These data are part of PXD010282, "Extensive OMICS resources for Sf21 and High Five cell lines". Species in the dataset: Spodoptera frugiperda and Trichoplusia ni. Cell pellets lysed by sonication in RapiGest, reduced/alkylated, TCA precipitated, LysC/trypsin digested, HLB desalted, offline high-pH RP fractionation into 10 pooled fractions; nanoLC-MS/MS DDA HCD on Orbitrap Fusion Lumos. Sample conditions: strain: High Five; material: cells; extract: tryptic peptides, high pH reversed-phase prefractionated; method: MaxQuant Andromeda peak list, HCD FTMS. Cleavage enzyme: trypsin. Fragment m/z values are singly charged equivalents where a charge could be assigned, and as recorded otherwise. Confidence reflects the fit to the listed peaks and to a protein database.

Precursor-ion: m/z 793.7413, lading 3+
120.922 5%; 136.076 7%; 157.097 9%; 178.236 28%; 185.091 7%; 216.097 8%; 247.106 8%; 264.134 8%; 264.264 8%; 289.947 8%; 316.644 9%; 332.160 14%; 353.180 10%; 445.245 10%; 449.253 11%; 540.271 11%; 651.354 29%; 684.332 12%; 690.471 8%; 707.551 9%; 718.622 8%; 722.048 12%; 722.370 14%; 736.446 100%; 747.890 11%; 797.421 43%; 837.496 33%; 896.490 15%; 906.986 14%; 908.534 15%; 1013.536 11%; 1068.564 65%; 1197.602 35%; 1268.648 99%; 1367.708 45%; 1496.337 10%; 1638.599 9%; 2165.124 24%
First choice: AGSPPSAPAYLVAEC(+57.02)ATPLHTLR, 90%
Chemical formula: C105H167N29O32S; Calculated mass: 2378.2053 Da; Error: -1.3 ppm; Intensity explained: 61%; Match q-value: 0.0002; Protein: Stimulator of interferon genes protein-like isoform X1 (LOC113503863, A0A7E5WLZ6); Residues: 258-280; Precursor neutral mass: 2378.202 Da; Residues whose order the peaks leave open: A1-S3, P4-L11, P18-R23
Peak assignments:
imm(Y)	136.076
internal SP-CO	157.097
internal SP	185.091
b3	216.097
internal PAY	332.160
internal PPSA	353.180
internal PAYL	445.245
internal TPLH	449.253
y20+++	722.048
y6	736.446
y7	837.496
y8	908.534
y9	1068.564
y10	1197.602
y11	1268.648
y12	1367.708